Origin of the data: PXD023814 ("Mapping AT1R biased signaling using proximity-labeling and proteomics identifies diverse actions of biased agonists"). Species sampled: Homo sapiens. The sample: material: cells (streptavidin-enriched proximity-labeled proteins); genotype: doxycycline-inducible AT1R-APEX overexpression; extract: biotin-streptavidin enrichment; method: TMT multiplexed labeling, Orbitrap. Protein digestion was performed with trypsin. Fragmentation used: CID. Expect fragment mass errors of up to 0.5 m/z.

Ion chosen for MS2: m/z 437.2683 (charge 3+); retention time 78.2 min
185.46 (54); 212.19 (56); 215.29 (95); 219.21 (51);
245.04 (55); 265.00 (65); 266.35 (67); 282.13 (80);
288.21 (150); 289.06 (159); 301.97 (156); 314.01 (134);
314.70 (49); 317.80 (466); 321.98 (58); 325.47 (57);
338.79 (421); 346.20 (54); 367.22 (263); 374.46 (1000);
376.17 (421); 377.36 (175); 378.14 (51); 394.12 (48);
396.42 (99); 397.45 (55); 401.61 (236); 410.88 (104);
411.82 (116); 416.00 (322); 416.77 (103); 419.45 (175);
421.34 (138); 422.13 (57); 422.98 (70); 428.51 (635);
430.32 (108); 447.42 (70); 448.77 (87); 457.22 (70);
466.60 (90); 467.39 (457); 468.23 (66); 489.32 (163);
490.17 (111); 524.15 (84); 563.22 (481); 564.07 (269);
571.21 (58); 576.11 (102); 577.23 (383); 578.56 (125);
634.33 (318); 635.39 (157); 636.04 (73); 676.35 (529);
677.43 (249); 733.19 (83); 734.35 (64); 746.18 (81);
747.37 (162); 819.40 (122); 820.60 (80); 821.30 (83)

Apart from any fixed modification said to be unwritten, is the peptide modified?
Yes. The peptide carries the following: a TMT 6/10/11-plex tag on the N-terminus.

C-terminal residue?
R = arginine.

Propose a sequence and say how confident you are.
[+229.1629]-SLFVAFQLR
Match confidence: high, 99%

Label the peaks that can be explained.
282.13 = y4^2, 288.21 = y2, 289.06 = a1 or b3^2, 317.80 = y5^2, 338.79 = b4^2, 367.22 = y6^2, 374.46 = b5^2, 416.00 = y3, 430.32 = b2, 563.22 = y4, 577.23 = b3, 634.33 = y5, 635.39 = y5 13C, 676.35 = b4, 677.43 = b4 13C, 747.37 = b5

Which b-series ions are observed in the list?
b2, b3, b4 and b5.

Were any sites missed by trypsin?
None.

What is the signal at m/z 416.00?
That's y3 at m/z 416.00, in other words the last 3 residues (QLR), charge 1+.